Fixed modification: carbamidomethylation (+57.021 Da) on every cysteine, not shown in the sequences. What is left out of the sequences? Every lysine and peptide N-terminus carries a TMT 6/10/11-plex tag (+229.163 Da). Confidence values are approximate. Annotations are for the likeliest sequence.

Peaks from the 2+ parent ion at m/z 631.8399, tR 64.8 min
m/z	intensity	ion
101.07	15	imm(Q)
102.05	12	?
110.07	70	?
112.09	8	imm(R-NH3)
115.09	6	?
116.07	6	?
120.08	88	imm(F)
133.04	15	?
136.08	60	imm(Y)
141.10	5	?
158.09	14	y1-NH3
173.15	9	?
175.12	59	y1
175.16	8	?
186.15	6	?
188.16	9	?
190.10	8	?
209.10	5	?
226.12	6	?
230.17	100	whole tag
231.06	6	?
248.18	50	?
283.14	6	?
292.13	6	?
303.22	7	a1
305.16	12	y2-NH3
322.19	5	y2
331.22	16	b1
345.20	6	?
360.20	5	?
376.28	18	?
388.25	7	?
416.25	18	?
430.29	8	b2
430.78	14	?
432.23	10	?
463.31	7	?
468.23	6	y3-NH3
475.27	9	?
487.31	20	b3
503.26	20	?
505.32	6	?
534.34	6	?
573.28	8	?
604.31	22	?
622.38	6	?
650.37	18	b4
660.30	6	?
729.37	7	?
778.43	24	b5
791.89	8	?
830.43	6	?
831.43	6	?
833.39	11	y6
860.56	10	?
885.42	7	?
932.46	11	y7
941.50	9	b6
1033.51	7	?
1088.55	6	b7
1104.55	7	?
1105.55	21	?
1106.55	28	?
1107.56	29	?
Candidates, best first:
1) TVGYQYFR	very high, 99%
Error: -0.4 ppm
Bonds covered: 7 of 7
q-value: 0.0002

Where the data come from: Sample species: Canis lupus. Serum proteomes of dogs were compared across four groups: healthy controls, idiopathic epilepsy with antiepileptic medication, idiopathic epilepsy without medication, and structural epilepsy. Samples were labeled with TMT six-plex and pooled with an internal standard. Recorded for this sample: material: serum. The enzyme used for digestion was trypsin. Instrument for these spectra: Q Exactive.